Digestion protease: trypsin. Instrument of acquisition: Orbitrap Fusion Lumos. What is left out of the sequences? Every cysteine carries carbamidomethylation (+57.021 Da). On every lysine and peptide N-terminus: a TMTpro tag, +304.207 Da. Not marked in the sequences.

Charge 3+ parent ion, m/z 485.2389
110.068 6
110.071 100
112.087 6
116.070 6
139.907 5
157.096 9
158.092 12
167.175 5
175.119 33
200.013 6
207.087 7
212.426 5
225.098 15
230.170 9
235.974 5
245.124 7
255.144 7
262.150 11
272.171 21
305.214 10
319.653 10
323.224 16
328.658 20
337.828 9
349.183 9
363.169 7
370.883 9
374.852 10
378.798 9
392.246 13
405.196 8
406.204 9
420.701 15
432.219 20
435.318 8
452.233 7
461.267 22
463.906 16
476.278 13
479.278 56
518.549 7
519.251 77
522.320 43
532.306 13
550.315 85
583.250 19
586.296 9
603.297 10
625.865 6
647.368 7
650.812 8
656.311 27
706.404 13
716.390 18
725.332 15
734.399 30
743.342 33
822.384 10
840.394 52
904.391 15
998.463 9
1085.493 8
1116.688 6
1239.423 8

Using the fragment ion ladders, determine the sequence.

The 3+ precursor at m/z 485.2389 corresponds to a neutral mass of 1452.695 Da.

y series, read from the C-terminus, starting from water plus a proton (19.018):
y1 175.119: +156.101 = R
y2 262.150: +87.031 = S
y3 349.183: +87.033 = S
y5 583.250: +234.067 = possibly M(+15.99) + S
y ion 904.391: +321.141 = an unresolved gap
What is left from the last y ion to MH+: 549.31 = an unresolved gap

For the b series, read from the N-terminus and start from a proton (1.007):
b1 392.246: +391.239 = S with the terminal +304.21
b2 479.278: +87.032 = S
b3 550.315: +71.037 = A
b4 647.368: +97.053 = P
b5 734.399: +87.031 = S

Between the cleavages of b 734.399 and y 583.250, by the precursor mass: 137.06 = H

Putting the steps together: SSAPSH<234.067>SSR. This is not a full sequence.

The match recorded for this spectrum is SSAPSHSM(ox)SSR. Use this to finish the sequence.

- SM(ox): calculated 234.067, observed 234.067
Total: 1452.695 Da calculated, 1452.695 Da from the precursor.

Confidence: 99%
Peak assignments:
immonium H 110.071
immonium R-NH3 112.087
y1-NH3 158.092
y1 175.119
int SH-H2O 207.087
int SH 225.098
y2-NH3 245.124
y2 262.150
cleaved tag 305.214
y3 349.183
b1 392.246
y4-CH4SO 432.219
b2-H2O 461.267
prec-CH4SO+++ 463.906
b2 479.278
y5-CH4SO 519.251
a3 522.320
b3-H2O 532.306
b3 550.315
y5 583.250
b4 647.368
y6-CH4SO 656.311
a5 706.404
b5-H2O 716.390
b5 734.399
y7-CH4SO 743.342
y8-CH4SO 840.394
y8 904.391
y10-CH4SO 998.463